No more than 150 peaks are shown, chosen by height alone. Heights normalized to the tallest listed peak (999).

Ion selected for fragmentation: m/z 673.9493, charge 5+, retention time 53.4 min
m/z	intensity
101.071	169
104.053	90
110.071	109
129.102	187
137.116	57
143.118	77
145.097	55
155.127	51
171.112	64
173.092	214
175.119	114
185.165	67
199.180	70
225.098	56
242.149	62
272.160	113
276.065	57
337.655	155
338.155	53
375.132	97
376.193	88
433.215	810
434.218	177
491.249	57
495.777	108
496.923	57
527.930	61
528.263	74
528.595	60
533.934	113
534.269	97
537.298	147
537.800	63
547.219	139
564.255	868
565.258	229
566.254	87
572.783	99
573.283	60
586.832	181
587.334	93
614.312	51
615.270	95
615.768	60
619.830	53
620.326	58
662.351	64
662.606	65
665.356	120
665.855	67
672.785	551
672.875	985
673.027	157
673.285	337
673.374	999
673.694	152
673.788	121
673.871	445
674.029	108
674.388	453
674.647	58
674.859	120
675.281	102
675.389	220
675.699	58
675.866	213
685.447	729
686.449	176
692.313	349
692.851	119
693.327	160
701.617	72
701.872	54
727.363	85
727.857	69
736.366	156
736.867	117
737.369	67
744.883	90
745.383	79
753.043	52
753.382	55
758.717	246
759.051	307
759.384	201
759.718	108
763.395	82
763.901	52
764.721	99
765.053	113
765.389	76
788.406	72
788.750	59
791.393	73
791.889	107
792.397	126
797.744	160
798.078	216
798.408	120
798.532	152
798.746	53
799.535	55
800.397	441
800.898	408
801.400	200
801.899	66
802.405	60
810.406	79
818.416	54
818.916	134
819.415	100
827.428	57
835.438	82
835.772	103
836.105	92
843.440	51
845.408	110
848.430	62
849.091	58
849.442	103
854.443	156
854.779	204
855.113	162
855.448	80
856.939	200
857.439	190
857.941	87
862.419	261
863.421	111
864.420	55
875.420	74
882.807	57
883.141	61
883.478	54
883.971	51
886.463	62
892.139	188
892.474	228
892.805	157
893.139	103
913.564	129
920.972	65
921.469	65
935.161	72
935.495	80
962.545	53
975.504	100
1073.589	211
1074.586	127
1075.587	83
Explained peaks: [(175.119, "y1"), (376.193, "y3"), (433.215, "y4"), (564.255, "y5"), (692.313, "y6"), (862.419, "y8"), (975.504, "y9"), (763.395, "y14²⁺"), (827.428, "y15²⁺"), (692.851, "b11²⁺"), (736.366, "b12²⁺"), (491.249, "b12³⁺"), (800.397, "b13²⁺"), (533.934, "b13³⁺"), (856.939, "b14²⁺"), (920.972, "b15²⁺"), (614.312, "b15³⁺"), (764.721, "b19³⁺"), (797.744, "b20³⁺"), (835.438, "b21³⁺"), (854.443, "b22³⁺"), (892.139, "b23³⁺"), (337.655, "y6-H2O²⁺"), (818.416, "y15-H2O²⁺"), (818.916, "y15-NH3²⁺"), (727.363, "b12-H2O²⁺"), (791.393, "b13-H2O²⁺"), (791.889, "b13-NH3²⁺"), (848.430, "b14-NH3²⁺"), (143.118, "internal-IG-CO"), (171.112, "internal-IG"), (242.149, "internal-QL"), (534.269, "internal-REFT"), (101.071, "Imm-Q"), (104.053, "Imm-M"), (110.071, "Imm-H"), (338.155, "y6-H2O²⁺ isotope"), (434.218, "y4 isotope"), (565.258, "y5 isotope"), (736.867, "b12²⁺ isotope"), (737.369, "b12²⁺ 2nd isotope"), (763.901, "y14²⁺ isotope"), (765.053, "b19³⁺ isotope"), (765.389, "b19³⁺ 2nd isotope"), (792.397, "b13-NH3²⁺ isotope"), (798.078, "b20³⁺ isotope"), (798.408, "b20³⁺ 2nd isotope"), (798.746, "b20³⁺ 3rd isotope"), (800.898, "b13²⁺ isotope"), (801.400, "b13²⁺ 2nd isotope"), (801.899, "b13²⁺ 3rd isotope"), (819.415, "y15-NH3²⁺ isotope"), (835.772, "b21³⁺ isotope"), (836.105, "b21³⁺ 2nd isotope"), (854.779, "b22³⁺ isotope"), (855.113, "b22³⁺ 2nd isotope"), (855.448, "b22³⁺ 3rd isotope"), (857.439, "b14²⁺ isotope"), (857.941, "b14²⁺ 2nd isotope"), (863.421, "y8 isotope"), (864.420, "y8 2nd isotope"), (892.474, "b23³⁺ isotope"), (892.805, "b23³⁺ 2nd isotope"), (893.139, "b23³⁺ 3rd isotope"), (921.469, "b15²⁺ isotope")]
Proposed peptides:
- KAQEHKREFTESQLQEGKHVIGLQMGSNR [high]
PTMs: none
Molecular formula: C142H233N47O46S
Monoisotopic mass: 3364.7059 Da
Precursor error: +1.3 ppm
Explained intensity: 44%
Source protein: Transgelin (TAGLN, Q01995)
Protein positions: 155-183
Species: Homo sapiens
Observed mass: 3364.710 Da
Order taken from the database: K1-E11, E16-H19, S27-N28

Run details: organism=Homo sapiens. The sample: material: prostate tissue, FFPE radical prostatectomy; extract: whole cell protein extract, FASP digest; method: super-SILAC spike-in, SAX fractionation, Q Exactive. enzyme=trypsin. The fragments were produced by HCD.